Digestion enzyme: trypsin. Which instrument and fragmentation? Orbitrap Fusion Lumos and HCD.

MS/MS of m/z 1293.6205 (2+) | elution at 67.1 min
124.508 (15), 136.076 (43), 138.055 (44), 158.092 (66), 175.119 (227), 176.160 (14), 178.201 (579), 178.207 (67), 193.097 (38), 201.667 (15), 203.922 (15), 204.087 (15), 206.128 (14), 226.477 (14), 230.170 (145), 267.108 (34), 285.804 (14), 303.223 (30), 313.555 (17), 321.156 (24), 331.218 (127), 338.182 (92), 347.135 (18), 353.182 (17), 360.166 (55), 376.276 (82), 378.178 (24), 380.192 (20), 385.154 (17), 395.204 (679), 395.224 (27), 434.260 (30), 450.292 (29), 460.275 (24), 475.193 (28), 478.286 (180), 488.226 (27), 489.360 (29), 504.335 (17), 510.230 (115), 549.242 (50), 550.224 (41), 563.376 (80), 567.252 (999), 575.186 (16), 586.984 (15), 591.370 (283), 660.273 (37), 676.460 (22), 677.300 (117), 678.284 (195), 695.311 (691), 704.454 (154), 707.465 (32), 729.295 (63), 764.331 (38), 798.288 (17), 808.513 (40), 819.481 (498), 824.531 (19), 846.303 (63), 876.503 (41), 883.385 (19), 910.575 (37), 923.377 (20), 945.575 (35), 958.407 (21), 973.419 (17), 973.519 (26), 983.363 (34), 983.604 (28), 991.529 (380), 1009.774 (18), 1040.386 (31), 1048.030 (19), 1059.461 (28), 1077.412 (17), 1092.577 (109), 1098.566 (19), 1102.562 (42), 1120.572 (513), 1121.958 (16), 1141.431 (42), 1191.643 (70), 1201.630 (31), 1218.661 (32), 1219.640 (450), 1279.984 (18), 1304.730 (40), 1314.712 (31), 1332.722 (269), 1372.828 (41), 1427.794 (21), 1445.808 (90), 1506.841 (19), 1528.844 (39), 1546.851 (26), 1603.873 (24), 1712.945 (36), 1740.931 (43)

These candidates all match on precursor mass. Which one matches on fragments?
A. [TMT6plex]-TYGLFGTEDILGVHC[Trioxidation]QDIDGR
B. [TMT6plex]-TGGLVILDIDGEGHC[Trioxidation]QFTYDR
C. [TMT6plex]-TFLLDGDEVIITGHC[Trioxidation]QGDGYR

The answer is C, [TMT6plex]-TFLLDGDEVIITGHC[Trioxidation]QGDGYR. Matched b and y ions per candidate: 3 for A, 2 for B and 24 for C.

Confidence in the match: 90%
Fragment assignments:
567.25: y5
695.31: y6
395.20: y3
1120.57: b8
819.48: b5
1219.64: b9
991.53: b7
591.37: b3
1332.72: b10
175.12: y1
678.28: y6-17
478.29: b2
704.45: b4
230.17: cleaved tag
331.22: b1
677.30: y6-18
510.23: y4
1092.58: a8
338.18: y2
1445.81: b11
563.38: a3
1191.64: a9
158.09: y1-17
846.30: y7
549.24: y5-18
136.08: Y immonium
1740.93: b14
1102.56: b8-18
1141.43: y10
876.50: b6
550.22: y5-17
1304.73: a10
1528.84: b12-18
1712.95: a14
983.36: y8
1201.63: b9-18
1040.39: y9
1314.71: b10-18
303.22: a1
450.29: a2
1546.85: b12
973.52: b7-18
1603.87: b13
378.18: y3-17
321.16: y2-17
460.28: b2-18
676.46: a4
1427.79: b11-18